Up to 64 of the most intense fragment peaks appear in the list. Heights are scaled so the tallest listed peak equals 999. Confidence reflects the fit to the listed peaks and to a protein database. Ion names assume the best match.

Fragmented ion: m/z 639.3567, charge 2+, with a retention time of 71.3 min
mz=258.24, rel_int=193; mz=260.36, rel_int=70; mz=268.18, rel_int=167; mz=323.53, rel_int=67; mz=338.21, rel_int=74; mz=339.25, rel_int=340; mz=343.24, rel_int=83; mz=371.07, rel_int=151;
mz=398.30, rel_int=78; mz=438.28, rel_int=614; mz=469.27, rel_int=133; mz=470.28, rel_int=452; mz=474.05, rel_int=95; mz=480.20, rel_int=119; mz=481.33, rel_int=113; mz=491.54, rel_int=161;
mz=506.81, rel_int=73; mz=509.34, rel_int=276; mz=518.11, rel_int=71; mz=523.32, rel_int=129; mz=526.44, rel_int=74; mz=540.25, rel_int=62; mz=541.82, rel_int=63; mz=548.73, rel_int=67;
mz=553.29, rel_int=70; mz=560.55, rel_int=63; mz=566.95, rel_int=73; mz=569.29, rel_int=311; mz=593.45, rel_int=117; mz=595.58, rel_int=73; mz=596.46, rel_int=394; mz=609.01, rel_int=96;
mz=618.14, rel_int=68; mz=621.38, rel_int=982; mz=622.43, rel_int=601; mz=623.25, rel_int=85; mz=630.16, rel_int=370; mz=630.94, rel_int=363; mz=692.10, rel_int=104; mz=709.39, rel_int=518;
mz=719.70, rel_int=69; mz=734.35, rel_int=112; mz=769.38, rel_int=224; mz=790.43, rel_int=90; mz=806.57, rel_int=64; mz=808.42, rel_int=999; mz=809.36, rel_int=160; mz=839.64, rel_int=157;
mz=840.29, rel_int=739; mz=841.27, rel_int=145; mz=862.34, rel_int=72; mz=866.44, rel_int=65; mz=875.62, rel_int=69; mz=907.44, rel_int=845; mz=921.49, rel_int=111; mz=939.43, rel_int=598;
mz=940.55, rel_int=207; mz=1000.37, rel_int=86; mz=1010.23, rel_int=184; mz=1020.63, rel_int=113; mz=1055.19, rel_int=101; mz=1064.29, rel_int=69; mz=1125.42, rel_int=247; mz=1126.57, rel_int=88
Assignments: 268.18 y_2; 339.25 y_3; 438.28 y_4; 509.34 y_5; 709.39 y_7; 808.42 y_8; 907.44 y_9; 1020.63 y_10; 258.24 b_3; 371.07 b_4; 470.28 b_5; 569.29 b_6; 769.38 b_8; 840.29 b_9; 939.43 b_10; 1125.42 b_12; 790.43 y_8-H2O; 921.49 b_10-H2O; 343.24 a_4; 630.16 precursor-H2O²⁺; 809.36 y_8 iso1; 841.27 b_9 iso1; 940.55 b_10 iso1; 1126.57 b_12 iso1
Sequence: DAALVVAEAVADK(+6.02)
Confidence in the match: 99%
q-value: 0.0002
Observed mass: 1276.699 Da

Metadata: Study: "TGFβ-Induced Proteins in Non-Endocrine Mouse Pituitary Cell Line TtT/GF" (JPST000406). The sample is from Mus musculus. Sample details: strain: TtT/GF; material: cultured cells; silac mix: vehicle (light) and SB431542 TGFβ receptor I inhibitor (heavy); fraction: fraction 1. The digest was prepared with trypsin. The mass spectrometer used for acquisition was LTQ Orbitrap. Fragment masses are of low resolution, good to about 0.5 m/z.